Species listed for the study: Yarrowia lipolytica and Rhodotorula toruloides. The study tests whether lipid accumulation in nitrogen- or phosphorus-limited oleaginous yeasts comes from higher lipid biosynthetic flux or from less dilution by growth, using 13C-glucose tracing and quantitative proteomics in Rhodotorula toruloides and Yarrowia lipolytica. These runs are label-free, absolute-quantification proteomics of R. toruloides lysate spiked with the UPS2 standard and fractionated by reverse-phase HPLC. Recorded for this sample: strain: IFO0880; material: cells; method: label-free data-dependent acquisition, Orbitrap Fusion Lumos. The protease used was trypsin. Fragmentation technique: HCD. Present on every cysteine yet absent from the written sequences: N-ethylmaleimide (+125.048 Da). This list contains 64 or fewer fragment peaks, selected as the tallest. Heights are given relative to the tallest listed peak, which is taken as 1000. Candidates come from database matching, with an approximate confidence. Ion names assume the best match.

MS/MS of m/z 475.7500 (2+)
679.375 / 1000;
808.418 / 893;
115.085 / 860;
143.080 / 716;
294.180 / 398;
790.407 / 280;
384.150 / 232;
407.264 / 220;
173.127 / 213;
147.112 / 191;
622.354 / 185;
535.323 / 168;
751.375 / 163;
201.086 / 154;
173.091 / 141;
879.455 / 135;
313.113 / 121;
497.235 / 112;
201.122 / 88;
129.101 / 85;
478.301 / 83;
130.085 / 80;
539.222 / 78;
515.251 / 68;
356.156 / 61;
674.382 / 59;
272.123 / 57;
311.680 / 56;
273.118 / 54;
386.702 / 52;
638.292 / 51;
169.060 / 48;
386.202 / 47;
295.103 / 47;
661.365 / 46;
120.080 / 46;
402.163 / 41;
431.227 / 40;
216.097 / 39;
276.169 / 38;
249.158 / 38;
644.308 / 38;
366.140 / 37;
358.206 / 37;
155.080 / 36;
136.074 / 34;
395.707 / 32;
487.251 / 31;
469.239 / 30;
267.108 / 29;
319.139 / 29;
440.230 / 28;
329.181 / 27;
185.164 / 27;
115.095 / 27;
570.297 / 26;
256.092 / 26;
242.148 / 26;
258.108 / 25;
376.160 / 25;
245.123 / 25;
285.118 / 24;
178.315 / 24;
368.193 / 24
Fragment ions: y(7) at 679.375; y(8) at 808.418; a(2) at 115.085; b(2) at 143.080; y(2) at 294.180; y(8)-H2O at 790.407; y(3) at 407.264; y(1) at 147.112; y(6) at 622.354; y(5) at 535.323; int AE at 201.086; int AE-CO at 173.091; y(9) at 879.455; y(1)-H2O at 129.101; y(4) at 478.301; y(1)-NH3 at 130.085; b(3) at 272.123; y(6)++ at 311.680; int GSGA at 273.118; y(7)-H2O at 661.365; F immonium at 120.080; y(9)-H2O++ at 431.227; int SGA at 216.097; y(2)-H2O at 276.169; y(8)-H2O++ at 395.707; y(9)++ at 440.230; int SGAL at 329.181; int GAL at 242.148; int AEG at 258.108
Assignment: AAEGSGALFK
Chance of being right: 99%
Formula: C42H67N11O14
Calculated mass: 949.4869 Da
Precursor mass error: -1.5 ppm
Share of listed intensity explained: 75%
Bond coverage: 9 of 9
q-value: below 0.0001
Observed mass: 949.485 Da
Specificity: one end was not made by the enzyme